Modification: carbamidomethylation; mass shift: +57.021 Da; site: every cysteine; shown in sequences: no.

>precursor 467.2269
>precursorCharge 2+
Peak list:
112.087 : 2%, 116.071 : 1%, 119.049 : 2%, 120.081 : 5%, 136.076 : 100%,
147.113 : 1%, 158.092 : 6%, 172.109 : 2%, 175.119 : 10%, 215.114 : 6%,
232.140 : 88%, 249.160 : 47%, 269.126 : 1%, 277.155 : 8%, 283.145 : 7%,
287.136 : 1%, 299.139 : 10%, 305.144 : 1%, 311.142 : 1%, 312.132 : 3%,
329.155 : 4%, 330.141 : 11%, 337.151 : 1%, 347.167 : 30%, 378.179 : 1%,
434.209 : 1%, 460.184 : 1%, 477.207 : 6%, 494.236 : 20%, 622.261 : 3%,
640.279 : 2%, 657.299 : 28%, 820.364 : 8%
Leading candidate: LYYFN[Deamidated]GR (99%)
Molecular formula: C45H60N10O12 | Monoisotopic mass: 932.4392 Da | Precursor mass error: +0.0 ppm | Share of listed intensity explained: 93% | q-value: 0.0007 | Protein: Glutathione S-transferase A4 (Gsta4, P24472) | Species: Mus musculus | Stretches of unproven order: none
Explained peaks: 175.119 -> y1 +R, 232.140 -> y2 +G, 347.167 -> y3 +N[Deamidated], 494.236 -> y4 +F, 657.299 -> y5 +Y, 329.155 -> y5++, 820.364 -> y6 +Y, 277.155 -> b2 +LY, 158.092 -> y1-NH3, 215.114 -> y2-NH3, 330.141 -> y3-NH3, 477.207 -> y4-NH3, 640.279 -> y5-NH3, 249.160 -> a2, 283.145 -> int. YF-CO, 311.142 -> int. YF, 112.087 -> Imm-R-NH3, 120.081 -> Imm-F, 136.076 -> Imm-Y

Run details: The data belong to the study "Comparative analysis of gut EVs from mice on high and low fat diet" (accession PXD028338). The specimen is from Mus musculus. Recorded for this sample: material: small intestine-derived extracellular vesicles; treatment: high-fat diet; extract: ultracentrifugation and sucrose cushion EV pellet. The enzyme used for digestion was trypsin. Spectrometer: Q Exactive HF.